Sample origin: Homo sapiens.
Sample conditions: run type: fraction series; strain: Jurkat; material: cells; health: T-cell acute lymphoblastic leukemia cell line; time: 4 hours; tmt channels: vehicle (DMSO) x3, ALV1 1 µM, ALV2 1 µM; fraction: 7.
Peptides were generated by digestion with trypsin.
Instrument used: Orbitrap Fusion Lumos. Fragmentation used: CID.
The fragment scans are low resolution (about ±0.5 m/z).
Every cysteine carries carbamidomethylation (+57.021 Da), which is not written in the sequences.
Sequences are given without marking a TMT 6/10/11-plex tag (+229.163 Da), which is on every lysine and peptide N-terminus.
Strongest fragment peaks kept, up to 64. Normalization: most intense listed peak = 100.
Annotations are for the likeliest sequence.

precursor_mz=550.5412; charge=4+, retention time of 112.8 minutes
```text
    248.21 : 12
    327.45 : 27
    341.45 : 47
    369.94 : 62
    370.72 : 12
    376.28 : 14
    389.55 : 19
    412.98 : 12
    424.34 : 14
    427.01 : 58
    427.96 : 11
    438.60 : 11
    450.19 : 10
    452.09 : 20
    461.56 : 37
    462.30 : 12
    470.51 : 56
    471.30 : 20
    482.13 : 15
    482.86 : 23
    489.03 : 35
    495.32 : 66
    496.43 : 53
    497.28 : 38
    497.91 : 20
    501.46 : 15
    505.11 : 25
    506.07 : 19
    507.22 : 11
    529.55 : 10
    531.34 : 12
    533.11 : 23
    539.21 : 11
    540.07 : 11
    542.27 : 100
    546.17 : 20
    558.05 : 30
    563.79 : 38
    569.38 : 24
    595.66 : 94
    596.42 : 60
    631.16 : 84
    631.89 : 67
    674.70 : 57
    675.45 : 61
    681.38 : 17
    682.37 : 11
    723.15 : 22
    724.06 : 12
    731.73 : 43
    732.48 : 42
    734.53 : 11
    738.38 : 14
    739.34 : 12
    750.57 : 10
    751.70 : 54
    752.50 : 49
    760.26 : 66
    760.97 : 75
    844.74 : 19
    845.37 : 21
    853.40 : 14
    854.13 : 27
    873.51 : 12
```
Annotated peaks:
750.57: y5
595.66: y9(2+)
631.16: y10(2+) +A
674.70: y11(2+) +S
731.73: y12(2+) +N
760.26: y13(2+) +G
495.32: b3 +HGA
248.21: b3(2+)
681.38: b4 +W
341.45: b4(2+)
738.38: b5 +G
369.94: b5(2+)
427.01: b6(2+) +N
470.51: b7(2+) +S
424.34: b2 or y6(2+)
Sequence: HGAWGNSAVSRPLEFWR 0.99
Calculated mass: 2198.1336 Da | Share of listed intensity explained: 35% | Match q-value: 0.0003 | Stretches of unproven order: H1-A3, V9-P12, L13-R17